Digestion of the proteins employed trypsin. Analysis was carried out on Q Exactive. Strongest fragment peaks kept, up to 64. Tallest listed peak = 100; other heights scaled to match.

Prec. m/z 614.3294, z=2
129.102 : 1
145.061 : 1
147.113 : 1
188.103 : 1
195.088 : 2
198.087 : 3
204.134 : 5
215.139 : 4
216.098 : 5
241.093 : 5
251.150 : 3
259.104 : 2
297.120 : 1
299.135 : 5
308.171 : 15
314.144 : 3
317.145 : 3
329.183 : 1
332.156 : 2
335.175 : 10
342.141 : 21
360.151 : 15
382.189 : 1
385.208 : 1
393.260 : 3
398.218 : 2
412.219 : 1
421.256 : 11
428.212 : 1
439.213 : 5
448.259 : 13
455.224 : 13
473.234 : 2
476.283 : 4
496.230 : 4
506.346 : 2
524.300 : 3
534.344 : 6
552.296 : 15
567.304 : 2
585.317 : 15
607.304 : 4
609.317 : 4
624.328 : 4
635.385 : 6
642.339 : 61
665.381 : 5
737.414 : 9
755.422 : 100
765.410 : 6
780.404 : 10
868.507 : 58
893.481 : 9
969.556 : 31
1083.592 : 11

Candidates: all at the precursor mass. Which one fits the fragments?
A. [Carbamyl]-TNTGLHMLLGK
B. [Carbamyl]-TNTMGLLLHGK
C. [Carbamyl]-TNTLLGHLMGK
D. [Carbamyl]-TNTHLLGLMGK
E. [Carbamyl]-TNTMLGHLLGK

It's C: [Carbamyl]-TNTLLGHLMGK.

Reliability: strong, 90%
Annotated peaks:
147.113: y_1
204.134: y_2
335.175: y_3
448.259: y_4
585.317: y_5
642.339: y_6
755.422: y_7
868.507: y_8
969.556: y_9
1083.592: y_10
145.061: b_1
259.104: b_2
360.151: b_3
473.234: b_4
780.404: b_7
893.481: b_8
129.102: y_1-H2O
241.093: b_2-H2O
342.141: b_3-H2O
455.224: b_4-H2O
382.189: b_7-NH3 2+
332.156: a_3
188.103: internal NT-CO
195.088: internal GH
198.087: internal NT-H2O
215.139: internal TL
216.098: internal NT
251.150: internal HL
308.171: internal LGH
329.183: internal NTL
421.256: internal LLGH
439.213: internal GHLM